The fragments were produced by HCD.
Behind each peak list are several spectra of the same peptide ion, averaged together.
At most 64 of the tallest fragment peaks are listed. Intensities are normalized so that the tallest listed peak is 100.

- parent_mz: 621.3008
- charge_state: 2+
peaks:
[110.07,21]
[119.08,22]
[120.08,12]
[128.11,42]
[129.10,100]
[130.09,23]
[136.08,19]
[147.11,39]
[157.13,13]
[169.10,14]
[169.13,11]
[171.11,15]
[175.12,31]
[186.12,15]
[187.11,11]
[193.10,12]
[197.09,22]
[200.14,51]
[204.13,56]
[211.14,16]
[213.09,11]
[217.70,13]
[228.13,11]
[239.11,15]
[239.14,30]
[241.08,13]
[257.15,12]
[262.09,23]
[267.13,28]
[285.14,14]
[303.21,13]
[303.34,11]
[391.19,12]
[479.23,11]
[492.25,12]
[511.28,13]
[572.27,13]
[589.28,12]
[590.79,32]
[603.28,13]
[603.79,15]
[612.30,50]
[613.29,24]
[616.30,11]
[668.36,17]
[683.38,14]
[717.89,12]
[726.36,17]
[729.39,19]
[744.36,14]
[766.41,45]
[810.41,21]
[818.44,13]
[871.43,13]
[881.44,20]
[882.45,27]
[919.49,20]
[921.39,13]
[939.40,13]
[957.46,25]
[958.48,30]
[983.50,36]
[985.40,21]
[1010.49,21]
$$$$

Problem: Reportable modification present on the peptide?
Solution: Yes; acetylation on the N-terminus and carbamidomethylation on C4.

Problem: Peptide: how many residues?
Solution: 11 residues in total.

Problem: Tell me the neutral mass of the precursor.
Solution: Neutral mass: 1240.587 Da; formula: (m/z − 1.00728) × 2.

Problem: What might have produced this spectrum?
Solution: (ac)-LENC(cam)HATAVGK (near certain)

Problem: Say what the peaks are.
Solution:
* 110.07 = Imm-H
* 128.11 = a1
* 129.10 = y1-18
* 130.09 = y1-17
* 147.11 = y1
* 186.12 = y2-18
* 187.11 = y2-17
* 204.13 = y2
* 228.13 = int. AVG
* 257.15 = a2
* 267.13 = b2-18
* 285.14 = b2
* 303.21 = y3
* 479.23 = y9^2+
* 612.30 = prec-18^2+
* 683.38 = y7
* 921.39 = b8-18
* 939.40 = b8
* 957.46 = y9
* 958.48 = y9 13C

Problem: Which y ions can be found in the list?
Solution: y1, y2, y3, y7 and y9.

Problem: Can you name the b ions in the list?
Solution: b2 and b8.